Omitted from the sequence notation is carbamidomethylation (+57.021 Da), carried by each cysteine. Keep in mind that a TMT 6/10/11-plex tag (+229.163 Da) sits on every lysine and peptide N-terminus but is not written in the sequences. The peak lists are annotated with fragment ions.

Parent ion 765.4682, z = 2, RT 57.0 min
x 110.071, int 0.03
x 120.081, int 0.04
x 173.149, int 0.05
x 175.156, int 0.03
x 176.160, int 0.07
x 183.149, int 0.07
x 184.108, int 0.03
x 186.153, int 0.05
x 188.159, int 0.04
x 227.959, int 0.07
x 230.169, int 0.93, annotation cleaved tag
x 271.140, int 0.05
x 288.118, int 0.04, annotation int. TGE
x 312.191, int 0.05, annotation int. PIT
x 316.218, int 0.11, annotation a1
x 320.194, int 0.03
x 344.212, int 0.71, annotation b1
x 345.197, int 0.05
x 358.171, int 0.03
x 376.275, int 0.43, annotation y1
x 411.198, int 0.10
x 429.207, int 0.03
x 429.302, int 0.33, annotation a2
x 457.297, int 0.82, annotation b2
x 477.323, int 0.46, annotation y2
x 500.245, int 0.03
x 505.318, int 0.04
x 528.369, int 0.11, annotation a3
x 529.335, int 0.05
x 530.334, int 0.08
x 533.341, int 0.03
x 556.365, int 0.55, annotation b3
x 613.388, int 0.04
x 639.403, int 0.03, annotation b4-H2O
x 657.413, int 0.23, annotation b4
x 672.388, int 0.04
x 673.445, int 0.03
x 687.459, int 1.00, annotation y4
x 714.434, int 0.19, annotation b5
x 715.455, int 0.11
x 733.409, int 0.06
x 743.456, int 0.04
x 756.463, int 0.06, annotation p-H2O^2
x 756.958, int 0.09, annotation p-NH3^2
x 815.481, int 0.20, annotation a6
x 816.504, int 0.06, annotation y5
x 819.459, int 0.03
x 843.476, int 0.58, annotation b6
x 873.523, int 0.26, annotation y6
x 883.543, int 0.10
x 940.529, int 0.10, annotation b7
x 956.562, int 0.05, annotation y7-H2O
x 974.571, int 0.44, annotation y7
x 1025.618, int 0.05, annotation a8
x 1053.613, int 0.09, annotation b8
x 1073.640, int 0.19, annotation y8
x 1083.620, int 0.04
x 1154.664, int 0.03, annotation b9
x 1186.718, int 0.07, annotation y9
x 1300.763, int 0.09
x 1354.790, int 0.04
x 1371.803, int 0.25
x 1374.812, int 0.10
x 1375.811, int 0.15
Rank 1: NLVTGEPITK
Assignment confidence: 99%
Mods: only the fixed ones
Molecular formula: C63[13C]8H122N14[15N]2O20
Calculated monoisotopic mass: 1528.9230 Da
Backbone bonds with an ion: 9 of 9
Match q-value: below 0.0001
Precursor neutral mass: 1528.922 Da
Order not shown by the fragments: none

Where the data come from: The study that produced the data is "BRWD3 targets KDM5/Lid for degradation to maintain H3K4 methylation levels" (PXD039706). Taxonomy: Drosophila melanogaster. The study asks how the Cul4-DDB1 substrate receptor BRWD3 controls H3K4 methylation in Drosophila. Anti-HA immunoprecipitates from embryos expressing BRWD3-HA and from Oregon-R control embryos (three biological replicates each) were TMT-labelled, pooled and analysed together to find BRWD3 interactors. Experimental condition: material: embryos; time: 18-24 h after egg laying; extract: anti-HA immunoprecipitation; mixed conditions: BRWD3-HA IP and Oregon-R control IP, 3 replicates each. The enzyme used for digestion was trypsin. Instrument used: Orbitrap Fusion. Fragmentation used: HCD.